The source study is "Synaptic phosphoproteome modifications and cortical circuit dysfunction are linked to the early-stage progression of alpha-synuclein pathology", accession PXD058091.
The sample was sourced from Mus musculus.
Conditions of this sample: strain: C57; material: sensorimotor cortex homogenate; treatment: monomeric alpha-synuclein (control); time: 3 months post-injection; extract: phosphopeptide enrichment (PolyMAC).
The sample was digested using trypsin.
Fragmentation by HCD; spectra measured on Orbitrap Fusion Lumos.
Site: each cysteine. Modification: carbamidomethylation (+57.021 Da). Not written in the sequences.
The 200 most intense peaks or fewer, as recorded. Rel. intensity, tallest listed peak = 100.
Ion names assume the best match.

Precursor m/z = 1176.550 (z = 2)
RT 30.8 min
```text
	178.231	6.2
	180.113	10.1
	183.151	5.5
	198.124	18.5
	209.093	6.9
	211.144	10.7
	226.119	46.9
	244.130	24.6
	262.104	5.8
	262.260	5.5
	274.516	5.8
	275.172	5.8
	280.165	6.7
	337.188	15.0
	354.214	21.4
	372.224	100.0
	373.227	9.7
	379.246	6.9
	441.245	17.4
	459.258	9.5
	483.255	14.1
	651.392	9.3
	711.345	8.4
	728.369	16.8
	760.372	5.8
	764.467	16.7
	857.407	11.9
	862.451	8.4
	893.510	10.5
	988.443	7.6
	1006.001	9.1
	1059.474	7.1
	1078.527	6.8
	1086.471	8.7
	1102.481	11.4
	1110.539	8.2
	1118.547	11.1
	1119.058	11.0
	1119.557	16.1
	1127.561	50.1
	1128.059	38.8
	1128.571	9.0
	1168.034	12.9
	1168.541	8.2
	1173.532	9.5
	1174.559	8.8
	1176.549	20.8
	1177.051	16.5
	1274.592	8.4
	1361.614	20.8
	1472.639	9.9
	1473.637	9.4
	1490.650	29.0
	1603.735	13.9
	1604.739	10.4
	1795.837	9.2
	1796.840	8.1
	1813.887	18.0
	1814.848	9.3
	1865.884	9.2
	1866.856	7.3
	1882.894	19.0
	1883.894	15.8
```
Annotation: 275.172 -> y(2); 728.369 -> y(6); 857.407 -> y(7); 988.443 -> y(8); 1102.481 -> y(9); 1173.532 -> y(10); 1274.592 -> y(11); 1361.614 -> y(12); 1490.650 -> y(13); 1603.735 -> y(14); 1813.887 -> y(16); 244.130 -> b(2); 372.224 -> b(3); 862.451 -> b(7); 1078.527 -> b(9); 483.255 -> y(4)-NH3; 711.345 -> y(6)-NH3; 1472.639 -> y(13)-H2O; 1795.837 -> y(16)-H2O; 1006.001 -> y(18)-H3PO4 2+; 1110.539 -> y(19)-NH3 2+; 226.119 -> b(2)-H2O; 354.214 -> b(3)-H2O; 441.245 -> b(4)-H3PO4; 651.392 -> b(6)-H3PO4; 764.467 -> b(7)-H3PO4; 893.510 -> b(8)-H3PO4; 1882.894 -> b(17)-H3PO4; 1127.561 -> precursor-H3PO4 2+; 1168.034 -> precursor-NH3 2+; 1176.549 -> precursor 2+; 183.151 -> internal PL-CO; 211.144 -> internal PL; 373.227 -> b(3) iso1; 1128.059 -> precursor-H3PO4 2+ iso1; 1168.541 -> precursor-NH3 2+ iso1; 1177.051 -> precursor 2+ iso1; 1473.637 -> y(13)-H2O iso1; 1604.739 -> y(14) iso1; 1796.840 -> y(16)-H2O iso1; 1883.894 -> b(17)-H3PO4 iso1
Potential peptides:
  DKKS(+79.97)PLIESTANMENNQPQK (99%)
Mods: phosphorylation on S4
Chemical formula: C94H159N28O38PS
Monoisotopic mass: 2351.0828 Da
Cleavages seen: 13 of 19
Neutral mass: 2351.085 Da
Residues the ladder does not order: D1-K2, P5-L6, N15-P18, Q19-K20